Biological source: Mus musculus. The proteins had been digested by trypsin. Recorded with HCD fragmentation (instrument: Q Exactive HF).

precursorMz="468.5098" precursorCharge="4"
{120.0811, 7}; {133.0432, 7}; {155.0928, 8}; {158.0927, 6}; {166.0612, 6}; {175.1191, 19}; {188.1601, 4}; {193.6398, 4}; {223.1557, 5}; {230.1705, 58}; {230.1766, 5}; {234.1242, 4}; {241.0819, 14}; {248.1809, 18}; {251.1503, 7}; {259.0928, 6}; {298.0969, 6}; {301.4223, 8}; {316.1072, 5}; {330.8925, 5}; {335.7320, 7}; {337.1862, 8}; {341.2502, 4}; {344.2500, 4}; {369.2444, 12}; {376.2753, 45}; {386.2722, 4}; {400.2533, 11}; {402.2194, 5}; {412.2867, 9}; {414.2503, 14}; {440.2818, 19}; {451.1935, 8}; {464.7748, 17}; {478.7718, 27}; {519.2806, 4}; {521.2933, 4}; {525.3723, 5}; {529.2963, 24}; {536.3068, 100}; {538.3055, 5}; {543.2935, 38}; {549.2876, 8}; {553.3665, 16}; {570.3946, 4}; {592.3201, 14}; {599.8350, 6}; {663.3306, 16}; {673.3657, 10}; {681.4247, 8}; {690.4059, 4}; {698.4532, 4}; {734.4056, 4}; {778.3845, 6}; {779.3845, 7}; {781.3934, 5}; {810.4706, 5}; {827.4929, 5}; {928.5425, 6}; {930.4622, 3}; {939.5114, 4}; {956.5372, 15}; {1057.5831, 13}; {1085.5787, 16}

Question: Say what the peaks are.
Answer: 376.2753 (y1 +K[+229.1629]), 536.3068 (y2 +C[+57.0215]), 673.3657 (y3 +H), 337.1862 (y3^2), 386.2722 (b1 +[+229.1629]-R), 193.6398 (b1^2), 570.3946 (b3 +AL), 698.4532 (b4 +Q), 827.4929 (b5 +E), 414.2503 (b5^2), 956.5372 (b6 +E), 478.7718 (b6^2), 1085.5787 (b7 +E), 543.2935 (b7^2), 599.8350 (b8^2 +L), 519.2806 (y2-NH3), 440.2818 (b2-NH3), 553.3665 (b3-NH3), 681.4247 (b4-NH3), 810.4706 (b5-NH3), 939.5114 (b6-NH3), 928.5425 (a6), 1057.5831 (a7), 223.1557 (internal LH-CO), 241.0819 (internal EE-H2O), 251.1503 (internal LH), 259.0928 (internal EE), 298.0969 (internal HC[+57.0215]), 133.0432 (imm C(cam)), 230.1705 (cleaved tag)

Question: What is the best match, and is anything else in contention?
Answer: [+229.1629]-RALQEEELHC[+57.0215]K[+229.1629], 0.99